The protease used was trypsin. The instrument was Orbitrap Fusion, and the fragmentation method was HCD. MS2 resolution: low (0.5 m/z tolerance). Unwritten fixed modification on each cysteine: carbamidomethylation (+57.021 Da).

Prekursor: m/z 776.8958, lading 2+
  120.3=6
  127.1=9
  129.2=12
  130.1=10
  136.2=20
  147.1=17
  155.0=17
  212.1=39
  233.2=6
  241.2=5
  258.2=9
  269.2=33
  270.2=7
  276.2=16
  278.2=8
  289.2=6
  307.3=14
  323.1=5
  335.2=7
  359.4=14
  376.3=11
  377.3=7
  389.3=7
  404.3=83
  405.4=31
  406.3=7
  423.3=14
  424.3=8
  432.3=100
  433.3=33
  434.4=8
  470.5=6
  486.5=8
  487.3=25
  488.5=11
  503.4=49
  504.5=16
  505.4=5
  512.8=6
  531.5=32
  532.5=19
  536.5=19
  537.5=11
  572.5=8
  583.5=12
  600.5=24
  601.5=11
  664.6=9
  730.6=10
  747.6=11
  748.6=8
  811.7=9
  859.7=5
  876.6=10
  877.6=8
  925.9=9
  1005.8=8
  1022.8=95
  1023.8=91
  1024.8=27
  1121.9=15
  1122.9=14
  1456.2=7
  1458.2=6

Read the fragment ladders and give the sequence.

With m/z 776.8958 and charge 2+, the precursor has a neutral mass of 1551.777 Da.

The y series is read from the C-terminus and starts from water plus a proton (19.018):
y1 147.1: +128.1 = K/Q
y2 276.2: +129.1 = E
y3 423.3: +147.1 = F
y4 536.5: +113.2 = L/I
y5 664.6: +128.1 = K/Q
y6 811.7: +147.1 = F
y8 1022.8: +211.1 = a gap that could be N + P
y9 1121.9: +99.1 = V
Subtract the last y ion from the whole peptide (MH+): 430.9 = a gap that this step does not resolve

The b ions, taken from the N-terminus, build up from a proton (1.007):
b2 155.0: +154.0 = a gap that could be G + P
b3 212.1: +57.1 = G
b4 269.2: +57.1 = G
b5 432.3: +163.1 = Y
b6 531.5: +99.2 = V

What the steps support is <154.0>GGYV<211.1>F(K/Q)LFE(K/Q); they leave the rest open. Any L could be I.

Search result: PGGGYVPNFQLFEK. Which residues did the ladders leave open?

The gap of 154.0 is PG, calculated 154.074.
The gap of 211.1 is PN, calculated 211.096.
Whole peptide: calculated 1551.772 Da, measured 1551.777.

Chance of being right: 0.99
Identified fragments: 147.1: y_1+ | 276.2: y_2+ | 423.3: y_3+ | 536.5: y_4+ | 664.6: y_5+ | 811.7: y_6+ | 1022.8: y_8+ | 1121.9: y_9+ | 155.0: b_2+ | 212.1: b_3+ | 269.2: b_4+ | 432.3: b_5+ | 531.5: b_6+ | 129.2: y_1-H2O+ | 258.2: y_2-H2O+ | 127.1: a_2+ | 241.2: a_4+ | 404.3: a_5+ | 120.3: immonium F | 136.2: immonium Y | 433.3: b_5+ M+1